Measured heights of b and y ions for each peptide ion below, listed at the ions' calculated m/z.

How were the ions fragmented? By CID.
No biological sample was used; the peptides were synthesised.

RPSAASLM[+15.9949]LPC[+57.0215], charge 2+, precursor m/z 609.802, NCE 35
179.05 3 y1
242.14 1 b5^2
254.16 1 b2
276.10 51 y2
341.19 1 b3
342.20 1 b7^2
389.19 10 y3
412.23 1 b4
415.71 2 b8^2
472.26 5 b9^2
483.27 3 b5
520.78 9 b10^2
536.22 3 y4
570.30 3 b6
649.30 1 y5
683.38 5 b7
736.34 2 y6
807.37 1 y7
830.42 16 b8
878.41 1 y8
943.50 100 b9
965.44 1 y9
1040.56 1 b10
1062.50 1 y10

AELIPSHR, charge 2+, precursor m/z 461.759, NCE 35
175.12 1 y1
201.09 10 b2
248.63 4 y4^2
305.18 1 y5^2
312.18 1 y2
314.17 38 b3
361.72 16 y6^2
399.21 18 y3
427.26 21 b4
496.26 100 y4
524.31 1 b5
609.35 12 y5
611.34 1 b6
722.43 10 y6
748.40 1 b7
851.47 1 y7

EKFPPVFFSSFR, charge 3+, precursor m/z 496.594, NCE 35
175.12 9 y1
203.11 1 b3^2
205.11 1 y3^2
248.63 2 y4^2
258.14 2 b2
300.16 2 b5^2
322.16 98 y5^2
322.19 98 y2
349.70 15 b6^2
395.70 100 y6^2
405.21 5 b3
409.22 61 y3
423.23 47 b7^2
445.23 8 y7^2
496.25 1 y4
502.27 1 b4
540.28 27 b9^2
542.28 7 y9^2
583.80 8 b10^2
599.32 2 b5
615.82 12 y10^2
643.32 94 y5
657.33 10 b11^2
679.87 4 y11^2
698.39 34 b6
790.39 50 y6
845.46 28 b7
889.46 2 y7
986.51 1 y8
992.52 1 b8

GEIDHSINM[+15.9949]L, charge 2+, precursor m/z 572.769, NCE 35
187.07 3 b2
279.14 20 y2
300.16 2 b3
320.14 1 b6^2
393.18 33 y3
415.18 2 b4
423.19 1 y7^2
433.70 2 b8^2
479.74 20 y8^2
506.26 3 y4
507.22 100 b9^2
544.26 2 y9^2
552.24 5 b5
593.30 3 y5
639.27 3 b6
730.36 3 y6
752.36 45 b7
845.38 10 y7
866.40 36 b8
958.47 8 y8
1013.44 8 b9

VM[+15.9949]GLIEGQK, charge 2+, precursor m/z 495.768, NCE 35
147.11 1 y1
231.12 1 y4^2
247.11 16 b2
275.17 1 y2
304.13 6 b3
332.19 11 y3
344.21 1 y6^2
372.72 1 y7^2
417.22 8 b4
446.23 30 y8^2
461.24 15 y4
530.30 5 b5
574.32 23 y5
659.34 4 b6
687.40 5 y6
716.36 1 b7
744.43 100 y7
844.42 3 b8
891.46 7 y8

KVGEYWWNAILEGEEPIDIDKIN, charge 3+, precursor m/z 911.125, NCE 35
285.19 2 b3
289.15 1 b5^2
301.68 1 y5^2
359.19 3 y6^2
374.24 4 y3
382.19 1 b6^2
414.23 2 b4
464.26 2 y8^2
475.23 4 b7^2
489.27 9 y4
532.25 3 b8^2
567.77 4 b9^2
577.30 3 b5
593.30 7 y10^2
602.35 7 y5
624.31 2 b10^2
680.86 6 b11^2
686.34 7 y12^2
717.38 25 y6
745.38 17 b12^2
763.38 15 b6
773.89 14 b13^2
799.42 7 y14^2
830.46 16 y7
834.94 14 y15^2
838.41 19 b14^2
902.93 36 b15^2
927.51 13 y8
949.46 9 b7
951.46 3 b16^2
985.00 8 y17^2
1008.00 19 b17^2
1056.56 11 y9
1063.50 6 b8
1065.51 13 b18^2
1078.04 16 y18^2
1122.05 28 b19^2
1134.54 7 b9
1159.57 7 y19^2
1179.57 35 b20^2
1185.60 6 y10
1224.09 5 y20^2
1242.62 11 y11
1243.62 100 b21^2
1247.62 15 b10
1252.60 7 y21^2
1300.16 23 b22^2
1302.14 11 y22^2
1360.70 5 b11
1371.66 1 y12
1484.75 2 y13
1489.75 4 b12
1546.77 1 b13
1597.83 1 y14
1675.81 1 b14
1804.85 2 b15

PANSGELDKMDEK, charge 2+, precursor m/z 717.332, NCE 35
276.16 28 y2
283.14 7 b3
370.17 5 b4
383.18 1 y6^2
391.18 9 y3
427.19 1 b5
504.24 3 y8^2
522.22 14 y4
522.24 14 b10^2
532.75 2 y9^2
556.24 10 b6
576.27 5 y10^2
579.76 6 b11^2
633.29 54 y11^2
644.28 9 b12^2
650.32 41 y5
668.81 34 y12^2
669.32 34 b7
765.34 17 y6
784.35 33 b8
878.43 23 y7
912.44 10 b9
1007.47 11 y8
1043.48 12 b10
1064.49 25 y9
1151.52 19 y10
1158.51 100 b11
1265.57 11 y11
1287.55 20 b12
1336.60 3 y12